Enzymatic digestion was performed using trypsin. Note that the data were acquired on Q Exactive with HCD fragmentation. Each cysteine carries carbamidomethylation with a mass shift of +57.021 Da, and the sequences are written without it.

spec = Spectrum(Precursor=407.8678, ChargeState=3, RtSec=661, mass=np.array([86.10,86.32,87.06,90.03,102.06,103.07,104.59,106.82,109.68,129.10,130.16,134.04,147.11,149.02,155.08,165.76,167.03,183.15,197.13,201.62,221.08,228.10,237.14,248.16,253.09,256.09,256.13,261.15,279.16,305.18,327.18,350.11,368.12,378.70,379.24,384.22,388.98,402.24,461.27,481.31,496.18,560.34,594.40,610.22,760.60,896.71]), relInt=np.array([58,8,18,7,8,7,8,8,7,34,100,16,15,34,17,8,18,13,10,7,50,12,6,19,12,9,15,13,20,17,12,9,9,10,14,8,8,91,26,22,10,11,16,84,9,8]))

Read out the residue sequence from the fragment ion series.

Given a precursor m/z of 407.8678 and a charge of 3+, the neutral mass equals 1220.582 Da.

y series (read from the C-terminus; start 19.018, water plus a proton):
y1 147.11: +128.09 = K
y2 248.16: +101.05 = T
y3 305.18: +57.02 = G
y4 402.24: +97.06 = P
What remains between the final y ion and the whole peptide (MH+)? 819.35 = a gap, not read here

Beginning at a proton (1.007), read the b ions from the N-terminus:
b2 253.09: +252.08 = maybe D + H; order not shown
b3 368.12: +115.03 = D
b4 496.18: +128.06 = Q
b5 610.22: +114.04 = N

Across the two ladders, b 610.22 to the complement of y 402.24: 210.14 = maybe L/I + P; order not shown

The steps fix {252.08}DQN{210.14}PGTK, where a mass stands for residues that they leave open.

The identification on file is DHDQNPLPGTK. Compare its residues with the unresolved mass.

- DH: calculated 252.086, observed 252.08
- PL: calculated 210.137, observed 210.14
Its calculated mass is 1220.579 Da, and the precursor gives 1220.582.

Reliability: almost certain
Identified fragments:
  147.11 y1
  248.16 y2
  305.18 y3
  402.24 y4
  201.62 y4(2+)
  253.09 b2
  368.12 b3
  496.18 b4
  610.22 b5
  129.10 y1-18
  384.22 y4-18
  350.11 b3-18
  256.13 int(PGT)
  86.10 immonium L/I
  87.06 immonium N